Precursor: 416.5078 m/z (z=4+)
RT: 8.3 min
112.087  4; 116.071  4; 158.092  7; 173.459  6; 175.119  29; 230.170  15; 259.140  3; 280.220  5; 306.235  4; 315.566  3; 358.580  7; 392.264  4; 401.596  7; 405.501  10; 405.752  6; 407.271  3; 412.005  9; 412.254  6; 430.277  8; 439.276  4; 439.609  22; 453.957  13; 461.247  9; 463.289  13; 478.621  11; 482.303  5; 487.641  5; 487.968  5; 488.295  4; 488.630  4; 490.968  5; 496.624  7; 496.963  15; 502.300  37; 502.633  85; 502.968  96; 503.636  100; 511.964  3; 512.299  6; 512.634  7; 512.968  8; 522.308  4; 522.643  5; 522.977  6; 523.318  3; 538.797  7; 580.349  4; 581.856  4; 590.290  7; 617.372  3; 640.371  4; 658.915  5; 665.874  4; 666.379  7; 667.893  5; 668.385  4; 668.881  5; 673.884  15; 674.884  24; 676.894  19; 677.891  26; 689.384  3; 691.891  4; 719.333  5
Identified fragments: 112.09 R-NH3 immonium; 158.09 y1-NH3; 175.12 y1; 230.17 tag ion; 259.14 y2-NH3; 315.57 b2^3; 358.58 b3^3; 401.60 b4^3; 412.01 precursor-H2O^4; 412.25 precursor-NH3^4; 439.61 b5^3; 461.25 y4; 463.29 b6^3; 538.80 y7^2; 590.29 y5; 658.92 b5^2; 719.33 y6
Interpretation: (tmt)-K(tmt)K(tmt)EENATR [99%]
Molecular formula: C63[13C]12H130N17[15N]3O21
Calculated monoisotopic mass: 1662.0033 Da
Precursor mass error: -0.7 ppm
Taxon: Homo sapiens
Order not shown by the fragments: none

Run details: The sample originates from Homo sapiens. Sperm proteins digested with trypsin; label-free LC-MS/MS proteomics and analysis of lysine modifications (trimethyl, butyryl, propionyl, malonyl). The digestion used trypsin. Tandem mass spectra were obtained on Orbitrap Fusion by means of HCD fragmentation.